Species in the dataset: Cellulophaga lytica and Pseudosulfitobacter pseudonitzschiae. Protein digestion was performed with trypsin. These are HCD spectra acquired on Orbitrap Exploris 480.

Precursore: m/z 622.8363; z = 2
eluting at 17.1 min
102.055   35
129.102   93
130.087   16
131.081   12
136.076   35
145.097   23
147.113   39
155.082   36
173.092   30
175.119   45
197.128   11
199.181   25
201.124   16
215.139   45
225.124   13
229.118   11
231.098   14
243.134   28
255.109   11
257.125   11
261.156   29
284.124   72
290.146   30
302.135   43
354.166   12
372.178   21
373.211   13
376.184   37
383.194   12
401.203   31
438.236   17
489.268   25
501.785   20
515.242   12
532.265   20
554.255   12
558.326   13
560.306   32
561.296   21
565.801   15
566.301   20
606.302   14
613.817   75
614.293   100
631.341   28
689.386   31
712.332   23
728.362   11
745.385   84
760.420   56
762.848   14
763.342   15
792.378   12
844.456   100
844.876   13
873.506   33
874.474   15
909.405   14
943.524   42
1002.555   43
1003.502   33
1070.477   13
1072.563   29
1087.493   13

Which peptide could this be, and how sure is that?
  ATEVVNAAIDNK (confidence 90%)

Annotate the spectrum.
102.055 immonium E, 129.102 y1-H2O, 130.087 y1-NH3, 145.097 a2, 147.113 y1, 155.082 b2-H2O, 173.092 b2, 201.124 EV-CO internal, 229.118 EV internal, 231.098 TE internal, 257.125 NAA internal, 261.156 y2, 284.124 b3-H2O, 302.135 b3, 373.211 a4, 376.184 y3, 383.194 b4-H2O, 401.203 b4, 489.268 y4, 560.306 y5, 613.817 parent-H2O(2+), 631.341 y6, 728.362 y7-NH3, 745.385 y7, 844.456 y8, 943.524 y9, 1072.563 y10

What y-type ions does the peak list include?
y1, y2, y3, y4, y5, y6, y7, y8, y9 and y10.

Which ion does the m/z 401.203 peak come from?
The peak at m/z 401.203 belongs to b4, i.e. the first 4 residues (ATEV), charge 1+.

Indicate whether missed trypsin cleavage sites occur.
Missed sites: 0.